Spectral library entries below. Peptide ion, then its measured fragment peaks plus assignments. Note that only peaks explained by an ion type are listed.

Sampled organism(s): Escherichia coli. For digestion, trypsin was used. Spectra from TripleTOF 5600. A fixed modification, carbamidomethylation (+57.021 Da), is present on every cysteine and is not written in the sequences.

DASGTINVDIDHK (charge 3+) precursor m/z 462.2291
m/z = 599.805 | height = 100 | ann = y11++
m/z = 556.297 | height = 67 | ann = y10++
m/z = 726.368 | height = 67 | ann = y6+
m/z = 840.429 | height = 58 | ann = y7+
m/z = 456.223 | height = 33 | ann = p-H2O+++
m/z = 284.172 | height = 27 | ann = y2+
m/z = 953.505 | height = 27 | ann = y8+
m/z = 512.279 | height = 25 | ann = y4+
m/z = 627.297 | height = 25 | ann = y5+
Estimated confidence: 0.99